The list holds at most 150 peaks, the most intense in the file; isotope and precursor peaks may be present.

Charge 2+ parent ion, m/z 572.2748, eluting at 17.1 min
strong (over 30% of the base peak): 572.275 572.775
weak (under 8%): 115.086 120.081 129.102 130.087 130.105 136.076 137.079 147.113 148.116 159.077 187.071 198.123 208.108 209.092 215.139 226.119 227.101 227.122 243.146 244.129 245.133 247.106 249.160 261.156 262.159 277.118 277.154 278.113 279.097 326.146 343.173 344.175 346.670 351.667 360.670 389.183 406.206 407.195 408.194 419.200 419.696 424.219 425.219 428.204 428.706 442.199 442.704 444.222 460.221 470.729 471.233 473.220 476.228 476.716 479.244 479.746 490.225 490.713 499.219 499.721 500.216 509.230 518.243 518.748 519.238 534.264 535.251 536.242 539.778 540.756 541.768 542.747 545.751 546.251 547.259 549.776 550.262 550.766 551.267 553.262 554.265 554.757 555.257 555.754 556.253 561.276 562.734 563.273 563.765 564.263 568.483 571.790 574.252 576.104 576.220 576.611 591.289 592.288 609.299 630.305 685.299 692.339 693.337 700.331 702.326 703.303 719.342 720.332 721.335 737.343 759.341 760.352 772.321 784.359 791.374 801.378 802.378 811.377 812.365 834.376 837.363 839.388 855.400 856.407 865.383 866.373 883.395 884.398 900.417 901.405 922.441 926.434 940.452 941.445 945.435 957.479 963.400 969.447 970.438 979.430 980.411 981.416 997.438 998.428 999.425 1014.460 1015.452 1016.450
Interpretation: GERTFEYNK (almost certain, 99%)
Modified residues: none | Chemical formula: C50H74N14O17 | Intensity explained: 91% | Order not fixed by the main ion series: G1-E2
Annotated peaks: 120.081 = imm F; 129.102 = y1-H2O+; 130.087 = y1-NH3+; 130.105 = y1-H2O+ iso1; 136.076 = imm Y; 137.079 = imm Y iso1; 147.113 = y1+; 148.116 = y1+ iso1; 159.077 = a2+; 187.071 = b2+; 243.146 = y2-H2O+; 244.129 = y2-NH3+; 245.133 = y2-NH3+ iso1; 261.156 = y2+; 262.159 = y2+ iso1; 277.118 = internal-FE; 278.113 = internal-YN; 326.146 = b3-NH3+; 343.173 = b3+; 344.175 = b3+ iso1; 351.667 = b6-H2O++; 360.670 = b6++; 406.206 = y3-H2O+; 407.195 = y3-NH3+; 424.219 = y3+; 425.219 = y3+ iso1; 442.199 = b7++; 442.704 = b7++ iso1; 444.222 = b4+; 470.729 = y7-NH3++; 471.233 = y7-NH3++ iso1; 479.244 = y7++; 479.746 = y7++ iso1; 490.713 = b8-NH3++; 499.219 = b8++; 499.721 = b8++ iso1; 534.264 = internal-ERTF; 535.251 = y4-H2O+; 553.262 = y4+; 563.273 = precursor-H2O++; 563.765 = precursor-NH3++; 564.263 = precursor-NH3++ iso1; 572.275 = precursor++; 572.775 = precursor++ iso1; 591.289 = b5+; 592.288 = b5+ iso1; 692.339 = a6+; 693.337 = a6+ iso1; 700.331 = y5+; 702.326 = b6-H2O+; 703.303 = b6-NH3+; 720.332 = b6+; 721.335 = b6+ iso1; 784.359 = y6-NH3+; 801.378 = y6+; 802.378 = y6+ iso1; 855.400 = a7+; 856.407 = a7+ iso1; 865.383 = b7-H2O+; 866.373 = b7-NH3+; 883.395 = b7+; 884.398 = b7+ iso1; 940.452 = y7-NH3+; 957.479 = y7+; 969.447 = a8+; 979.430 = b8-H2O+; 980.411 = b8-NH3+; 981.416 = b8-NH3+ iso1; 997.438 = b8+

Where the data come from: Sample details: run type: standard. The spectra were recorded with HCD fragmentation. No biological sample was used; the peptides were synthesised.